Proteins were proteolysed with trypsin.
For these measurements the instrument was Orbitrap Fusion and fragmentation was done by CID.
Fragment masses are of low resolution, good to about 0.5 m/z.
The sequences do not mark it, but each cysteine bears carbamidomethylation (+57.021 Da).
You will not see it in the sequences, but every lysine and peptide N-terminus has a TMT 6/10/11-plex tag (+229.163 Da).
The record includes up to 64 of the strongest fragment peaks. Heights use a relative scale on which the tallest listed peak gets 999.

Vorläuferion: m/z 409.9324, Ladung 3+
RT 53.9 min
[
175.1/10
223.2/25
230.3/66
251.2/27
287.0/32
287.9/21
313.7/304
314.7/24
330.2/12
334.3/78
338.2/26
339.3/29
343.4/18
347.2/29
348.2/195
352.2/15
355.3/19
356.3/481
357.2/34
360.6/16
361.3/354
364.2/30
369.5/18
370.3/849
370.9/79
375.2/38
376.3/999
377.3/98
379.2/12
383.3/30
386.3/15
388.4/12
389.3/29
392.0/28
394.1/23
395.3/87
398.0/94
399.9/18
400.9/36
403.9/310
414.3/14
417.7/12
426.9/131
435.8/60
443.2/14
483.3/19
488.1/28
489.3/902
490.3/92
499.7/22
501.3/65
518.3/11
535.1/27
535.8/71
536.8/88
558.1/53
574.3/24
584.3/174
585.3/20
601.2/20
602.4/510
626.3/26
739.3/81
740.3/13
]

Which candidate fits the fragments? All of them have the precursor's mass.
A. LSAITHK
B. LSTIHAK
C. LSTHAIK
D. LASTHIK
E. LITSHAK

D
Matched b and y ions by option: 7 for A, 6 for B, 9 for C, 13 for D and 6 for E.

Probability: 99%
Peak identities:
376.3 y(1)
489.3 y(2)
626.3 y(3)
313.7 y(3)++
364.2 y(4)++
501.3 b(3)
602.4 b(4)
739.3 b(5)
370.3 b(5)++
426.9 b(6)++
584.3 b(4)-H2O
361.3 b(5)-H2O++
403.9 precursor-H2O+++
377.3 y(1) isotope
490.3 y(2) isotope
585.3 b(4)-H2O isotope
740.3 b(5) isotope